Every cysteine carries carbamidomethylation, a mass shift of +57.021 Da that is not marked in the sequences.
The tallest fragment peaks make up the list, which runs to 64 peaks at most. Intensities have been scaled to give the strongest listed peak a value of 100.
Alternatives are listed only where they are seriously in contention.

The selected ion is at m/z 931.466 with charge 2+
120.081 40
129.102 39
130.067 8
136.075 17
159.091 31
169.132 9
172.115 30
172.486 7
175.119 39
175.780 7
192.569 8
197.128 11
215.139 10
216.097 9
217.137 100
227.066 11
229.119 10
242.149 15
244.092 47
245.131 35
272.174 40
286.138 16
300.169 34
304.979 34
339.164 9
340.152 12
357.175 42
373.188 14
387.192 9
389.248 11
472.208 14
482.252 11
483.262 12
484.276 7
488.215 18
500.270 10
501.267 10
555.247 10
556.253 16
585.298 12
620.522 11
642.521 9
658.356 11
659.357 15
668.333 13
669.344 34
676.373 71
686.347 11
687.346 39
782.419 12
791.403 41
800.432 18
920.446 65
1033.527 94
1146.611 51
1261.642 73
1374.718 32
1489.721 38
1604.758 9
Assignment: MLQDLDILEDWTTIR
Conf.: secure
PTMs: none
Chemical formula: C82H132N20O27S
Monoisotopic mass: 1860.9292 Da
Bonds covered: 11 of 14
Protein match: Breast cancer metastasis-suppressor 1-like protein (Brms1l, Q3U1T3)
Position in protein: 214-228
Cleavage: one end was not made by the enzyme
Peak assignments:
imm(W) 159.091
y1+ 175.119
int TI-H2O 197.128
int TI 215.139
int QD-CO 216.097
a2+ 217.137
int DL 229.119
int LQ 242.149
int QD 244.092
b2+ 245.131
int LQD 357.175
b3+ 373.188
y3+ 389.248
b4+ 488.215
y5-H2O+ 658.356
y5-NH3+ 659.357
y5+ 676.373
y6+ 791.403
y7+ 920.446
y8+ 1033.527
y9+ 1146.611
y10+ 1261.642
y11+ 1374.718

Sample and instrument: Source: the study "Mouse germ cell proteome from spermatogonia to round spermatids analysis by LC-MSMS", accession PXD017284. The material is from Mus musculus. Sample details: material: male germ cells; fraction: fraction 3. Enzymatic digestion was performed using trypsin. Spectra were acquired by HCD fragmentation; the instrument was Q Exactive HF.